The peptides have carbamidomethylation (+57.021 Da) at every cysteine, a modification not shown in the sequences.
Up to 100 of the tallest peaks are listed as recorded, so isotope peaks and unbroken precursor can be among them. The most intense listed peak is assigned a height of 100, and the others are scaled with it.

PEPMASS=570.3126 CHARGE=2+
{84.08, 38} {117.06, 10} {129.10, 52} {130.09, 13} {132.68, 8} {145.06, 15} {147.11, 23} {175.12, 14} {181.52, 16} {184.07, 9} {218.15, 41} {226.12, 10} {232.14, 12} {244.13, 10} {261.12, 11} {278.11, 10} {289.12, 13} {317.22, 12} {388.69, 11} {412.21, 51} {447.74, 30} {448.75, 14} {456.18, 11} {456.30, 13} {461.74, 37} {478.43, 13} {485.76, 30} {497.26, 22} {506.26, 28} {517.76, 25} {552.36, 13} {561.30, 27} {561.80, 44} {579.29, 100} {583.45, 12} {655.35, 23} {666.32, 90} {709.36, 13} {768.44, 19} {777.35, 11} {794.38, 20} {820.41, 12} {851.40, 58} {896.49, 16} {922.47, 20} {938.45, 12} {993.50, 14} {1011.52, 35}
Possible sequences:
- KDQLSHNVAK (99%)
Mass error: +1.0 ppm
Backbone bonds with an ion: 8 of 9
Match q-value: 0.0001
Species: Pisum sativum
Residues the ladder does not order: S5-H6
Marked peaks:
- 84.08: Imm-K-NH3
- 129.10: y1-H2O
- 130.09: y1-NH3
- 147.11: y1
- 218.15: y2
- 226.12: b2-H2O
- 244.13: b2
- 317.22: y3
- 412.21: b7++
- 461.74: b8++
- 497.26: b9++
- 506.26: y9++
- 561.80: parent-NH3++
- 655.35: y6
- 709.36: b6
- 768.44: y7
- 896.49: y8
- 922.47: b8
- 1011.52: y9

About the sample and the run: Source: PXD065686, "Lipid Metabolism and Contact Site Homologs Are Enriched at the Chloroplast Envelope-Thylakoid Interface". The sample originates from Lathyrus oleraceus. Recorded for this sample: material: chloroplast membrane fraction; extract: sucrose gradient membrane fraction, in-gel tryptic digest. enzyme=trypsin. The measurements were made on Orbitrap Eclipse.